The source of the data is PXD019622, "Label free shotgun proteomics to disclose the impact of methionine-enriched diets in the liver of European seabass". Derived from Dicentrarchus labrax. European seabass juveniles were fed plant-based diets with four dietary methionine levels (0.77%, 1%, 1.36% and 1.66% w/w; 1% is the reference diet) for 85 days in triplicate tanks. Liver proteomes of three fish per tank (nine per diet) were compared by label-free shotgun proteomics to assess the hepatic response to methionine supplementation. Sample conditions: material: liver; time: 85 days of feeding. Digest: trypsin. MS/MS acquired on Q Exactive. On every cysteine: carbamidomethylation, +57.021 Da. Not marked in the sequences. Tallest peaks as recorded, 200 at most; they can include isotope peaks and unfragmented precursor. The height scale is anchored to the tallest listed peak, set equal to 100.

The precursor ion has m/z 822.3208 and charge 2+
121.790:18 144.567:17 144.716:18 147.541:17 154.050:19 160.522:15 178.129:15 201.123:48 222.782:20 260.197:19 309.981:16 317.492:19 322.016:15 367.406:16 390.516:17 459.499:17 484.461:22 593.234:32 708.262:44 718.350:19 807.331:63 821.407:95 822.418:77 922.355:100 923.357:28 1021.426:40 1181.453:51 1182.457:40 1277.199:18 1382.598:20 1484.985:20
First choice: DLSM[Oxidation]CVDVDECER 0.99
PTMs: oxidation on M4
Molecular formula: C62H102N18O28S3
Explained intensity: 46%
Bond coverage: 6 of 12
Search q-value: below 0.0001
Protein's organism: Dicentrarchus labrax
Order not shown by the fragments: D1-M4, E10-R13
Fragment ions: 201.123 is a2, 593.234 is y4, 708.262 is y5, 807.331 is y6, 922.355 is y7, 923.357 is y7 isotope, 1021.426 is y8, 1181.453 is y9, 1182.457 is y9 isotope